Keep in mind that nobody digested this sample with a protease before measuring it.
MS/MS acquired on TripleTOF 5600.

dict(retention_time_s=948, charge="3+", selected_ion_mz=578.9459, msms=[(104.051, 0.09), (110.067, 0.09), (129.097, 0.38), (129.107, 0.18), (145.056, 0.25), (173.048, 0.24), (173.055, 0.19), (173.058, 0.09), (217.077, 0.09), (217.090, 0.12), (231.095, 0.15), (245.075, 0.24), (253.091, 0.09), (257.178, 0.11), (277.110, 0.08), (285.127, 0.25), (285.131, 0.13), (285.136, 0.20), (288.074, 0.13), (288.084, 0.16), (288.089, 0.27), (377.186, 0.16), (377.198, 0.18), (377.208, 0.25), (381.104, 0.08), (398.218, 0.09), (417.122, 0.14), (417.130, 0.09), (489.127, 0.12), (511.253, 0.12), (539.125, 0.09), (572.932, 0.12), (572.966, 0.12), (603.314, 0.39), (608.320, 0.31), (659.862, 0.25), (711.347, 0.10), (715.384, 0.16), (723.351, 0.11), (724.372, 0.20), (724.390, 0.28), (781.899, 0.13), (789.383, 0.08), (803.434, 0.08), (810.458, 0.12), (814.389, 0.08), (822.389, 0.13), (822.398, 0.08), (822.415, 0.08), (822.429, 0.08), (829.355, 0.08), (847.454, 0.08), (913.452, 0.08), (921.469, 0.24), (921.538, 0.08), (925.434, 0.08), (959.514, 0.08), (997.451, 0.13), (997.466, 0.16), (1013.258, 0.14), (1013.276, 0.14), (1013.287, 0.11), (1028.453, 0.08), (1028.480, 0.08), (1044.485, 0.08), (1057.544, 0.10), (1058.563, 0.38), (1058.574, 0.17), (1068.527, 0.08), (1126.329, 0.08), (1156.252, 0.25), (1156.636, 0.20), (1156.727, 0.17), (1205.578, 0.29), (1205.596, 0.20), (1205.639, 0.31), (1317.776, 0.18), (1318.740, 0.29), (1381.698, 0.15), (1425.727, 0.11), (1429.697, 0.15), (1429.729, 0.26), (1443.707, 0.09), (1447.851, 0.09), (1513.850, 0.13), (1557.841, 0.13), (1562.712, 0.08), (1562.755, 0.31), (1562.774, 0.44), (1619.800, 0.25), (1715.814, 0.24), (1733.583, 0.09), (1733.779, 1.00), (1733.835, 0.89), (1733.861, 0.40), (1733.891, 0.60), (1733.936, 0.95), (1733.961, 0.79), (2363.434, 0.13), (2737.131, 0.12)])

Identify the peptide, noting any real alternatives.
DGDEIFHVDMAKKET
Estimated confidence: 0.99

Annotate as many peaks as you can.
mz,ion
104.051,imm M
145.056,a2
173.055,b2
231.095,y2-H2O
288.084,b3
377.208,y3
398.218,int. IFH
417.122,b4
572.932,p-H2O(3+)
603.314,y10(2+)
659.862,y11(2+)
715.384,y12-H2O(2+)
724.372,y12(2+)
781.899,y13(2+)
822.398,y7
921.469,y8
1028.453,b9
1058.563,y9
1205.596,y10
1318.740,y11
1429.729,y12-H2O
1562.755,y13
1619.800,y14

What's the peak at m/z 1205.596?
Ion y10 is the peak at m/z 1205.596: the last 10 residues (FHVDMAKKET), charge 1+.